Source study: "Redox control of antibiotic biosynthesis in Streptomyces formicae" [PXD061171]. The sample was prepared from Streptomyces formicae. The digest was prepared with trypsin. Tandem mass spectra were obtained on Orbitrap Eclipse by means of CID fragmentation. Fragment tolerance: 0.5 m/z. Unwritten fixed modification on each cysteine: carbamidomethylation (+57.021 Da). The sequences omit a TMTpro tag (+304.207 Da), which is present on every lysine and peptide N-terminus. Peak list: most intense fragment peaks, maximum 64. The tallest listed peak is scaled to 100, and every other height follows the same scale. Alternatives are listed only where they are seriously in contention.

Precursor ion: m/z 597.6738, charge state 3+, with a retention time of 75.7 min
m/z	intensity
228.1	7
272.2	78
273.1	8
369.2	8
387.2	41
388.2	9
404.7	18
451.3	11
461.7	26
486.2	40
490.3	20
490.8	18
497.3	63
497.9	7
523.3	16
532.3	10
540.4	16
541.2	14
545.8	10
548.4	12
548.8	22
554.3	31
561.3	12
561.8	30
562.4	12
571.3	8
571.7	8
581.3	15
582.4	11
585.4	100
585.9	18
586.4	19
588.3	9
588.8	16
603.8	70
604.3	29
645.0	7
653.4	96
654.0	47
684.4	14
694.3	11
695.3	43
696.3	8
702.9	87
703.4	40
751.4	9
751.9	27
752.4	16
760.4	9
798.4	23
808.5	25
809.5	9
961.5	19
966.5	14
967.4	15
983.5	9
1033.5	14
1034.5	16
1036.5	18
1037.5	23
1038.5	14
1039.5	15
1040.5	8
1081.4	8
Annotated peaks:
m/z 272.2: y2 +PR
m/z 387.2: y3 +D
m/z 486.2: y4 +V
m/z 585.4: y5 +V
m/z 684.4: y6 +V
m/z 798.4: y7 +N
m/z 983.5: y9 +NA
m/z 548.8: y10++ +L
m/z 695.3: b4
m/z 808.5: b5 +L
m/z 497.3: b7++ +NA
m/z 603.8: b9++ +NV
m/z 653.4: b10++ +V
m/z 702.9: b11++ +V
m/z 760.4: b12++ +D
m/z 369.2: y3-H2O
m/z 966.5: y9-NH3
m/z 751.4: b12-H2O++
m/z 554.3: a3 or b8++
m/z 388.2: y3 13C
m/z 696.3: b4 13C
m/z 809.5: b5 13C
First choice: GGYILNANVVVDPR
ID confidence: near certain
Not ruled out: n/a
Modifications: only the fixed ones; Calculated monoisotopic mass: 1790.0011 Da; Intensity explained: 54%; Cleavages seen: 8 of 13; Protein's organism: Streptomyces formicae; Neutral mass: 1790.000 Da